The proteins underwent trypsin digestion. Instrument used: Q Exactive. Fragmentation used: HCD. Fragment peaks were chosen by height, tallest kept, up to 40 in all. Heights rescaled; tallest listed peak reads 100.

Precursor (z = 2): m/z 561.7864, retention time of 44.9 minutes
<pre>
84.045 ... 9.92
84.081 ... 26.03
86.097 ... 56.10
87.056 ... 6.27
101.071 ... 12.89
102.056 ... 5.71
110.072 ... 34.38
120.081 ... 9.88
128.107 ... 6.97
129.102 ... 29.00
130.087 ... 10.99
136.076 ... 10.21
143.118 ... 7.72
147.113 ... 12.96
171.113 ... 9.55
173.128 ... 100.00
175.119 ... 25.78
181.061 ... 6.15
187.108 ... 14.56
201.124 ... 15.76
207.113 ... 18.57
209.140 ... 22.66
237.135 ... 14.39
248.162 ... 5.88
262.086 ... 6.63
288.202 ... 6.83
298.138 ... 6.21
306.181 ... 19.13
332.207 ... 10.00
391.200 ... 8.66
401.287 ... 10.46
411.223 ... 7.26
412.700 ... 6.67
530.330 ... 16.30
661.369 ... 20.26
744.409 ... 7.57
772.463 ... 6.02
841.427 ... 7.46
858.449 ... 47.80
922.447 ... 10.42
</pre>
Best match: TVNM(ox)MELIR [98%]
Modified residues: oxidation on M4 | Elemental formula: C46H83N13O15S2 | Calculated monoisotopic mass: 1121.5573 Da | Precursor mass error: +0.8 ppm | Matched intensity: 53% | Bond coverage: 6 of 8 | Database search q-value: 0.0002 | Precursor neutral mass: 1121.558 Da | Order taken from the database: T1-V2, N3-M4
Assignments:
173.128 → a2
86.097 → imm L/I
858.449 → y7-CH4SO
175.119 → y1
661.369 → y5
530.330 → y4
201.124 → b2
401.287 → y3
922.447 → y7
84.045 → imm E-H2O
744.409 → y6-CH4SO
288.202 → y2
262.086 → NM(ox) internal
87.056 → imm N
298.138 → b3-NH3
102.056 → imm E